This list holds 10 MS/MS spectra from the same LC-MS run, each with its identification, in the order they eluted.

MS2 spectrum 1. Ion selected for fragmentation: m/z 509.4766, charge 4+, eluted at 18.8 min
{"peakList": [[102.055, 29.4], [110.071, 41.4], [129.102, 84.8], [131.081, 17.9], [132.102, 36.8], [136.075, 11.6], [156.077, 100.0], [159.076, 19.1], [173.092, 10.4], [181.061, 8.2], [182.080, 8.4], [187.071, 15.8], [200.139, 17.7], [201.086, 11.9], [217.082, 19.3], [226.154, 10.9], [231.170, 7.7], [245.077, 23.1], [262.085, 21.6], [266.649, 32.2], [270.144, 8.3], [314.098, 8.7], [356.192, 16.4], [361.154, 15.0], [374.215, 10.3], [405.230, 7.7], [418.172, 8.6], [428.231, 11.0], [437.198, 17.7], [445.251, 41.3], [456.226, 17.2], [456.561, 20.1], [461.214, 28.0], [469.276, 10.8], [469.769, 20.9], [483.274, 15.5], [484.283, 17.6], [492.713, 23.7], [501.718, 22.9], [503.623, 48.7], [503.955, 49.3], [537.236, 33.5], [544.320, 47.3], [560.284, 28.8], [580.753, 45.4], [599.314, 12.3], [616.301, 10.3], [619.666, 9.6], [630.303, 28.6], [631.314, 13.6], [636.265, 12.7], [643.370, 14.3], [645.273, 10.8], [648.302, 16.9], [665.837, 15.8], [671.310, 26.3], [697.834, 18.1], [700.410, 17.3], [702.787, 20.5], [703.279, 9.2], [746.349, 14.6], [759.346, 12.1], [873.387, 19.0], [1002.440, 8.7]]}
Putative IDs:
1) AKTC[+57.0215]VADESAENC[+57.0215]DKSLH, probability 0.99
Matched peaks:
| m/z | ion |
|---|---|
| 156.077 | y1 |
| 356.192 | y3 |
| 484.283 | y4 |
| 599.314 | y5 |
| 759.346 | y6 |
| 873.387 | y7 |
| 437.198 | y7 2+ |
| 501.718 | y8 2+ |
| 537.236 | y9 2+ |
| 580.753 | y10 2+ |
| 645.273 | y11 2+ |
| 702.787 | y12 2+ |
| 200.139 | b2 |
| 461.214 | b4 |
| 560.284 | b5 |
| 746.349 | b7 |
| 492.713 | y8-H2O 2+ |
| 636.265 | y11-H2O 2+ |
| 361.154 | int TC[+57.0215]V |
| 102.055 | imm E |
| 110.071 | imm H |

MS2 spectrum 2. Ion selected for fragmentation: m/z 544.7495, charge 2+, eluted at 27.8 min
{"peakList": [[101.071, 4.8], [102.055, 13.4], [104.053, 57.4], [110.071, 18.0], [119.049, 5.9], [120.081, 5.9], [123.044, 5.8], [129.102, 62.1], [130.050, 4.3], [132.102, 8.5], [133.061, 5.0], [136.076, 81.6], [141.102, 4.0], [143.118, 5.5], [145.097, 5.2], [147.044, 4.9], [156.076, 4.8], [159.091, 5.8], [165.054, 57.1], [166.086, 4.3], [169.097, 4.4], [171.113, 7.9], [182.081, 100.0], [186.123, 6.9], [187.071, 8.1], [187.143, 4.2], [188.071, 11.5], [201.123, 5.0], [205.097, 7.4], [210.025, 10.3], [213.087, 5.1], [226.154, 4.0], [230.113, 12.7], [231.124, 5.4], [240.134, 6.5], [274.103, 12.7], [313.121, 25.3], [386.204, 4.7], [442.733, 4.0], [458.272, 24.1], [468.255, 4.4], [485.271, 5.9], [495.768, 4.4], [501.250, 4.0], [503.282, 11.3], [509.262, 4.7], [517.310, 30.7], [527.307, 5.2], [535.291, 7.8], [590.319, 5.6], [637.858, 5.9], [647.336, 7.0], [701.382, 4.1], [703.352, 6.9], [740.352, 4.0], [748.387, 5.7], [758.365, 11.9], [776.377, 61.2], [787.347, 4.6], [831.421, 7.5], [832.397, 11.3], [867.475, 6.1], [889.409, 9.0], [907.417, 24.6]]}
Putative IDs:
1) KSTSVSGEMY, probability 0.99
Matched peaks:
| m/z | ion |
|---|---|
| 182.081 | y1 |
| 313.121 | y2 |
| 503.282 | b5 |
| 590.319 | b6 |
| 647.336 | b7 |
| 776.377 | b8 |
| 907.417 | b9 |
| 386.204 | b4-H2O |
| 485.271 | b5-H2O |
| 758.365 | b8-H2O |
| 889.409 | b9-H2O |
| 748.387 | a8 |
| 187.071 | int GE |
| 274.103 | int SGE |
| 102.055 | imm E |
| 104.053 | imm M |
| 136.076 | imm Y |

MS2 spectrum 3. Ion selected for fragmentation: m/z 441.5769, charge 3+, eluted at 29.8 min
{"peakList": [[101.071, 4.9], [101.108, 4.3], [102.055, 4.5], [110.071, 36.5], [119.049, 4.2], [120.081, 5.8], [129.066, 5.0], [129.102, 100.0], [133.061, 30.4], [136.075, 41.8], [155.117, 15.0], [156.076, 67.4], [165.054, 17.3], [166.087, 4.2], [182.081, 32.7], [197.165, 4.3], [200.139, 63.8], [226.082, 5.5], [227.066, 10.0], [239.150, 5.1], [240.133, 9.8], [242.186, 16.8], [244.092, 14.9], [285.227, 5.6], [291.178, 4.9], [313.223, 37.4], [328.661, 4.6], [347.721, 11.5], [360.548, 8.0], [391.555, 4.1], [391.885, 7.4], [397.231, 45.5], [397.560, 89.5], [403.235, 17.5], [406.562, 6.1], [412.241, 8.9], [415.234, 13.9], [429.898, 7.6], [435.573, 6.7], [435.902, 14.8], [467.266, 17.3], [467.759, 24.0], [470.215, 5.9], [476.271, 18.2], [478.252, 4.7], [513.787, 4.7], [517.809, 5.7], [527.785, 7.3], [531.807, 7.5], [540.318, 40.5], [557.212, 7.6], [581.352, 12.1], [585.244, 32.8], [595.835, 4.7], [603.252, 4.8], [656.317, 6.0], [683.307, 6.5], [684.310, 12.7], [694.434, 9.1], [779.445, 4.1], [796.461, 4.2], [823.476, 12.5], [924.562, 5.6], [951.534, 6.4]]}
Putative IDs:
1) DQKQELGRVIH, probability 0.99
Matched peaks:
| m/z | ion |
|---|---|
| 156.076 | y1 |
| 581.352 | y5 |
| 291.178 | y5 2+ |
| 694.434 | y6 |
| 347.721 | y6 2+ |
| 823.476 | y7 |
| 412.241 | y7 2+ |
| 951.534 | y8 |
| 476.271 | y8 2+ |
| 540.318 | y9 2+ |
| 360.548 | y9 3+ |
| 244.092 | b2 |
| 478.252 | b8 2+ |
| 527.785 | b9 2+ |
| 403.235 | y7-H2O 2+ |
| 467.266 | y8-H2O 2+ |
| 467.759 | y8-NH3 2+ |
| 531.807 | y9-NH3 2+ |
| 595.835 | y10-NH3 2+ |
| 226.082 | b2-H2O |
| 227.066 | b2-NH3 |
| 435.573 | parent-H2O 3+ |
| 435.902 | parent-NH3 3+ |
| 101.071 | imm Q |
| 101.108 | imm K |
| 102.055 | imm E |
| 110.071 | imm H |

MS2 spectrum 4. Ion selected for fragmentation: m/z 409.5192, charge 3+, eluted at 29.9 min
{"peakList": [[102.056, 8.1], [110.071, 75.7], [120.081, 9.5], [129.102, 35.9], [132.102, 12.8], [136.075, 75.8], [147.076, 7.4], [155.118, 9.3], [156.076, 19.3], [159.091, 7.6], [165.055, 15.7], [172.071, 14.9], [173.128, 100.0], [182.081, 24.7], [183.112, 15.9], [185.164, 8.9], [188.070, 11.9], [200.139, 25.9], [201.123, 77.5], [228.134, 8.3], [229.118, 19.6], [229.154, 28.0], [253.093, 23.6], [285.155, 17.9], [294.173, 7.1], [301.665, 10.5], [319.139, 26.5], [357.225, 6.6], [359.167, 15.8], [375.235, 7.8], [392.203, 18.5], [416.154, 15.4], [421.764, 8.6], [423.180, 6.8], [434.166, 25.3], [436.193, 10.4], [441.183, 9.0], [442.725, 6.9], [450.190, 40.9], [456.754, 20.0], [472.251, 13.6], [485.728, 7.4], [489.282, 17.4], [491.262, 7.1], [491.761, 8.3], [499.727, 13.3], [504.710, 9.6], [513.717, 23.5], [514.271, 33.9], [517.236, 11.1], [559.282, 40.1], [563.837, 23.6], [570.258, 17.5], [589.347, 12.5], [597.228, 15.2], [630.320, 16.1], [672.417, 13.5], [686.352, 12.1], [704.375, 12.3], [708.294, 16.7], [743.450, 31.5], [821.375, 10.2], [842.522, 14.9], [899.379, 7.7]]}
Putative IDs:
1) SLRSDAYDHY, probability 0.99
Matched peaks:
| m/z | ion |
|---|---|
| 182.081 | y1 |
| 319.139 | y2 |
| 434.166 | y3 |
| 597.228 | y4 |
| 513.717 | y8 2+ |
| 570.258 | y9 2+ |
| 201.123 | b2 |
| 357.225 | b3 |
| 559.282 | b5 |
| 630.320 | b6 |
| 416.154 | y3-H2O |
| 504.710 | y8-H2O 2+ |
| 183.112 | b2-H2O |
| 173.128 | a2 |
| 253.093 | int DH |
| 359.167 | int RSD |
| 472.251 | int LRSD |
| 110.071 | imm H |
| 136.075 | imm Y |

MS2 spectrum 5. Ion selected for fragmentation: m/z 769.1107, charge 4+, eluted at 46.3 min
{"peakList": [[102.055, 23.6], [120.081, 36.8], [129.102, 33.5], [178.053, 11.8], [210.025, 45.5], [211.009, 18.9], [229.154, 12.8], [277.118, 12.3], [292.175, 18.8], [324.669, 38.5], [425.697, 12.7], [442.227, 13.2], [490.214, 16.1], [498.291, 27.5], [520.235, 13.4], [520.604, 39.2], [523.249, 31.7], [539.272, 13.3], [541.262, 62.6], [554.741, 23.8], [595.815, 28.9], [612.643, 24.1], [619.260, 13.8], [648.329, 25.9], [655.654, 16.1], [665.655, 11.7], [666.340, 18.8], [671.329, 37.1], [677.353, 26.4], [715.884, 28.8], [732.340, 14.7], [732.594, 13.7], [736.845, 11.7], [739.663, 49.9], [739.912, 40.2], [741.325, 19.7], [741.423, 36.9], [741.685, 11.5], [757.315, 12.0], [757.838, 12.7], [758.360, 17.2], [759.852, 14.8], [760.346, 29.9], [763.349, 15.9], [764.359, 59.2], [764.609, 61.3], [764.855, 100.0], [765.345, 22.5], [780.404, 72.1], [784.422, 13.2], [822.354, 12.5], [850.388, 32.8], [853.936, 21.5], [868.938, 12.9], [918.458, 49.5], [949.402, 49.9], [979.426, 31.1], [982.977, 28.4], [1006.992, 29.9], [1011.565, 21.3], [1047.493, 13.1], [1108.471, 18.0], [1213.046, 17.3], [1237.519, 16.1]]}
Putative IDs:
1) REGAQANRHTPLVEFEEEESDKRESE as its M+1 isotope, probability 0.90
Matched peaks:
| m/z | ion |
|---|---|
| 520.235 | y4 |
| 648.329 | y5 |
| 324.669 | y5 2+ |
| 763.349 | y6 |
| 850.388 | y7 |
| 425.697 | y7 2+ |
| 979.426 | y8 |
| 490.214 | y8 2+ |
| 1108.471 | y9 |
| 554.741 | y9 2+ |
| 1237.519 | y10 |
| 619.260 | y10 2+ |
| 757.315 | y12 2+ |
| 442.227 | b8 2+ |
| 666.340 | b12 2+ |
| 715.884 | b13 2+ |
| 780.404 | b14 2+ |
| 520.604 | b14 3+ |
| 853.936 | b15 2+ |
| 918.458 | b16 2+ |
| 612.643 | b16 3+ |
| 982.977 | b17 2+ |
| 655.654 | b17 3+ |
| 1047.493 | b18 2+ |
| 741.685 | b19 3+ |
| 1213.046 | b21 2+ |
| 764.359 | parent-H2O 4+ |
| 764.609 | parent-NH3 4+ |
| 277.118 | int EF |
| 102.055 | imm E |
| 120.081 | imm F |
| 764.855 | parent-NH3 4+ isotope |

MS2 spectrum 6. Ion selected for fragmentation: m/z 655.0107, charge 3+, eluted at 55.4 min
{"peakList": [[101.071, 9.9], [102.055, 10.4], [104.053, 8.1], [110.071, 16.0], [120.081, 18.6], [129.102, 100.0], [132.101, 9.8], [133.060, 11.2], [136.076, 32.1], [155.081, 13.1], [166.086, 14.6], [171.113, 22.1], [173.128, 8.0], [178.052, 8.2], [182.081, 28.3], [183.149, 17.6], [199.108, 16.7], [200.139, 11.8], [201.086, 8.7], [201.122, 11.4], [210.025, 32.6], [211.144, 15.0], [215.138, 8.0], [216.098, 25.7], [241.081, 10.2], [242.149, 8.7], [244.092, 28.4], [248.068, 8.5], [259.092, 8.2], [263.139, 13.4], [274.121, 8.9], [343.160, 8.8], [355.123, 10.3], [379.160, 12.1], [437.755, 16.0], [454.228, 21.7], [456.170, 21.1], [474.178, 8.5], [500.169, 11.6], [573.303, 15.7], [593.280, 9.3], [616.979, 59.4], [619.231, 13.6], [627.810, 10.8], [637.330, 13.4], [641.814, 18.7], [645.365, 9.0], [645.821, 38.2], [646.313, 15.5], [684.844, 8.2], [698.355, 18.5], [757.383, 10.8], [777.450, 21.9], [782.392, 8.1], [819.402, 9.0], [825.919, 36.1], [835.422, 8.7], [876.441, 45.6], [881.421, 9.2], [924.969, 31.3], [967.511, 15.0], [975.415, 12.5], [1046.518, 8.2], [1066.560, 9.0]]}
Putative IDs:
1) IPTSGC[+57.0215]RASTGPPLIKSGY as its M+1 isotope, probability 0.99
Matched peaks:
| m/z | ion |
|---|---|
| 182.081 | y1 |
| 454.228 | y4 |
| 777.450 | y7 |
| 437.755 | y8 2+ |
| 782.392 | y15 2+ |
| 825.919 | y16 2+ |
| 876.441 | y17 2+ |
| 924.969 | y18 2+ |
| 616.979 | y18 3+ |
| 211.144 | b2 |
| 641.814 | b13 2+ |
| 698.355 | b14 2+ |
| 183.149 | a2 |
| 343.160 | int PTSG |
| 136.076 | imm Y |

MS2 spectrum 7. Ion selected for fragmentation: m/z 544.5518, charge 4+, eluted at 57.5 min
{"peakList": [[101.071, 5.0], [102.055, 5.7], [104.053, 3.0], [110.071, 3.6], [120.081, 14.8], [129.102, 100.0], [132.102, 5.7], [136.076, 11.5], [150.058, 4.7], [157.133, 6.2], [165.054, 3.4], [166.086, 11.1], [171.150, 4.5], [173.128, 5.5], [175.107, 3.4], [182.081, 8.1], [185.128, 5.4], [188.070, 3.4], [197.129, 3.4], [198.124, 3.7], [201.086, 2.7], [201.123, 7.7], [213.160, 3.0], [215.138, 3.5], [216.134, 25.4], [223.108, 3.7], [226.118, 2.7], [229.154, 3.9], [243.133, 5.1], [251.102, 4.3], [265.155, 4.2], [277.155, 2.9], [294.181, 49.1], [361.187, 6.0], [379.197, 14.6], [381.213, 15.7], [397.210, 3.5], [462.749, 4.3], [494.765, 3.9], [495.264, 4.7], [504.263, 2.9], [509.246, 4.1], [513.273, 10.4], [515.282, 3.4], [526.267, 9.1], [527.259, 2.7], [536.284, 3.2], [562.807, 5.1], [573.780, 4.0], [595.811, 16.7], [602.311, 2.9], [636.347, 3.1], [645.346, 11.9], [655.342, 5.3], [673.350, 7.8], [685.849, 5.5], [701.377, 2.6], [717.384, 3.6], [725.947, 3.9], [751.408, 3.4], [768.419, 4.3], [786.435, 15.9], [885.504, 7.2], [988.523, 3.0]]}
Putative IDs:
1) ALSKDASLVVTTSGDHKAKVF as its M+1 isotope, probability 0.99
Matched peaks:
| m/z | ion |
|---|---|
| 166.086 | y1 |
| 265.155 | y2 |
| 197.129 | y3 2+ |
| 988.523 | y9 |
| 494.765 | y9 2+ |
| 595.811 | y11 2+ |
| 645.346 | y12 2+ |
| 185.128 | b2 |
| 515.282 | b5 |
| 673.350 | b7 |
| 786.435 | b8 |
| 885.504 | b9 |
| 536.284 | y10-H2O 2+ |
| 636.347 | y12-H2O 2+ |
| 655.342 | b7-H2O |
| 768.419 | b8-H2O |
| 157.133 | a2 |
| 110.071 | imm H |
| 120.081 | imm F |
| 495.264 | y9 2+ isotope |

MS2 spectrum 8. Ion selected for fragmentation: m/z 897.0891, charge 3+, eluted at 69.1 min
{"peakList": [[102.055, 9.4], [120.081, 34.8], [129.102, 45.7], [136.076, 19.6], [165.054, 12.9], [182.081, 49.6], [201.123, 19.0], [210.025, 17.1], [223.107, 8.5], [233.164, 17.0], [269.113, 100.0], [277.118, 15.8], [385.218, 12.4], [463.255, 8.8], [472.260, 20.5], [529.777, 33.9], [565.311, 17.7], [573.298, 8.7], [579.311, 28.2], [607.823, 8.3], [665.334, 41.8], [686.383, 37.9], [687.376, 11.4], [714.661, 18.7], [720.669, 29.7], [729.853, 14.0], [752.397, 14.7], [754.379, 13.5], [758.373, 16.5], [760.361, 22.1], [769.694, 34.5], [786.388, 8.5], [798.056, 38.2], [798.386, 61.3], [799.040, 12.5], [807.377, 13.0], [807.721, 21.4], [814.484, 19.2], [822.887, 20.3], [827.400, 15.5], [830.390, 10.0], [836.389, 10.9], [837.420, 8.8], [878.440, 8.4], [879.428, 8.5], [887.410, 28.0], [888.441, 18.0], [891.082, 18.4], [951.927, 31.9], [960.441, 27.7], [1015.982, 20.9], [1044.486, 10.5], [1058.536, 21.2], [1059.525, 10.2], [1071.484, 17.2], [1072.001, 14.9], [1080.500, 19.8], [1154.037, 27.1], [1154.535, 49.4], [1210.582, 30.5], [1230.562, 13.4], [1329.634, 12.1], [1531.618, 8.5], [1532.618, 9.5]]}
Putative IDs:
1) VERSTLKEDVGDEGEEEKEFISY as its M+1 isotope, probability 0.99
Matched peaks:
| m/z | ion |
|---|---|
| 182.081 | y1 |
| 269.113 | y2 |
| 786.388 | y6 |
| 1044.486 | y8 |
| 1230.562 | y10 |
| 1531.618 | y13 |
| 385.218 | b3 |
| 472.260 | b4 |
| 573.298 | b5 |
| 686.383 | b6 |
| 814.484 | b7 |
| 1058.536 | b9 |
| 529.777 | b9 2+ |
| 579.311 | b10 2+ |
| 607.823 | b11 2+ |
| 665.334 | b12 2+ |
| 729.853 | b13 2+ |
| 758.373 | b14 2+ |
| 822.887 | b15 2+ |
| 887.410 | b16 2+ |
| 951.927 | b17 2+ |
| 1015.982 | b18 2+ |
| 1080.500 | b19 2+ |
| 1154.037 | b20 2+ |
| 1210.582 | b21 2+ |
| 463.255 | b8-H2O 2+ |
| 1071.484 | b19-H2O 2+ |
| 1072.001 | b19-NH3 2+ |
| 201.123 | a2 |
| 891.082 | parent-NH3 3+ |
| 277.118 | int EF |
| 102.055 | imm E |
| 120.081 | imm F |
| 136.076 | imm Y |
| 1154.535 | b20 2+ isotope |
| 1532.618 | y13 isotope |

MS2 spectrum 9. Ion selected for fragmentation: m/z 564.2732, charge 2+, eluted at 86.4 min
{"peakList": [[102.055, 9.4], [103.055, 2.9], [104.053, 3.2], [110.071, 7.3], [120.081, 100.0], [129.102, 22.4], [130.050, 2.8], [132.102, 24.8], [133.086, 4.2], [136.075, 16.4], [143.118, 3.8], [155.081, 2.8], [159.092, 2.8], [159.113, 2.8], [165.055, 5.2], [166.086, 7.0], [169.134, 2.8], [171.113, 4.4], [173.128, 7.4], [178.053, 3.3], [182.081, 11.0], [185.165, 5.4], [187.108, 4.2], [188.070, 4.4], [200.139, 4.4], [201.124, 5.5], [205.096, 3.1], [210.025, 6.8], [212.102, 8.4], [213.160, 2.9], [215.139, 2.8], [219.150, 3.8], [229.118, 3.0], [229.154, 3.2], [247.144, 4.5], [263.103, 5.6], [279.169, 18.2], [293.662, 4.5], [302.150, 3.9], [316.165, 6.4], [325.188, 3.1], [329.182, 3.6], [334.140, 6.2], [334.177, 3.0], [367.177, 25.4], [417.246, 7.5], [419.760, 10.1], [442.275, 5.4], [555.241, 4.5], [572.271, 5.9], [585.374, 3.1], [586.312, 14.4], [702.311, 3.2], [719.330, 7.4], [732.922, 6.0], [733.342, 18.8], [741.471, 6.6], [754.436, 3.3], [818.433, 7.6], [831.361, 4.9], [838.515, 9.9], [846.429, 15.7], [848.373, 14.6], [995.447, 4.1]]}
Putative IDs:
1) KAEENFEFL as its M+1 isotope, probability 0.99
Matched peaks:
| m/z | ion |
|---|---|
| 132.102 | y1 |
| 279.169 | y2 |
| 200.139 | b2 |
| 329.182 | b3 |
| 572.271 | b5 |
| 719.330 | b6 |
| 848.373 | b7 |
| 995.447 | b8 |
| 555.241 | b5-NH3 |
| 702.311 | b6-NH3 |
| 831.361 | b7-NH3 |
| 102.055 | imm E |
| 120.081 | imm F |

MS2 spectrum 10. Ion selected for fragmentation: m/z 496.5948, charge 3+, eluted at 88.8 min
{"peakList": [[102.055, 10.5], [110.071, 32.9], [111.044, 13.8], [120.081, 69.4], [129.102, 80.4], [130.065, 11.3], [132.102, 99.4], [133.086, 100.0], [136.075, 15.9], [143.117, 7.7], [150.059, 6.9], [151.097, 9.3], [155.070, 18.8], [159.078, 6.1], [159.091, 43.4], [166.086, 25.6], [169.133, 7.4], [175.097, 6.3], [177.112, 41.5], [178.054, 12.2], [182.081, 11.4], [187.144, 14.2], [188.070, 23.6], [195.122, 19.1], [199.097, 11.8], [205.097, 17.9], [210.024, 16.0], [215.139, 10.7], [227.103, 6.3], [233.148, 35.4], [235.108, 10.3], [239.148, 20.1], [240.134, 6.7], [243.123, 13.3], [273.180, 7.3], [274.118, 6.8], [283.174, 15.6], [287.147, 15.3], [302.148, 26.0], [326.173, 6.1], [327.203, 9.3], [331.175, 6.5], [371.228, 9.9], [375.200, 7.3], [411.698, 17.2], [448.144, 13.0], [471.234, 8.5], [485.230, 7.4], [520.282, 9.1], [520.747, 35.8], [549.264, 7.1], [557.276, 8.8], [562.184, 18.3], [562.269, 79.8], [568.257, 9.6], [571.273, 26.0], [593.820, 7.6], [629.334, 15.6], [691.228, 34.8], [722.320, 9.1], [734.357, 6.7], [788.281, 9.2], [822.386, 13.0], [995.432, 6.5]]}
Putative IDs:
1) KSWPEGHFATITL as its M+1 isotope, probability 0.99
Matched peaks:
| m/z | ion |
|---|---|
| 132.102 | y1 |
| 233.148 | y2 |
| 822.386 | b7 |
| 411.698 | b7 2+ |
| 485.230 | b8 2+ |
| 520.747 | b9 2+ |
| 571.273 | b10 2+ |
| 215.139 | y2-H2O |
| 562.269 | b10-H2O 2+ |
| 102.055 | imm E |
| 110.071 | imm H |
| 120.081 | imm F |
| 159.091 | imm W |

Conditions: The sample material stems from Homo sapiens. Sample details: material: prefrontal cortex, sarkosyl-insoluble filament extract; clinical group: FTLD-TDP type C; extract: sarkosyl-insoluble, chymotrypsin digest; fraction: 1. Digestion of the proteins employed chymotrypsin. Setup: Q Exactive Plus, HCD.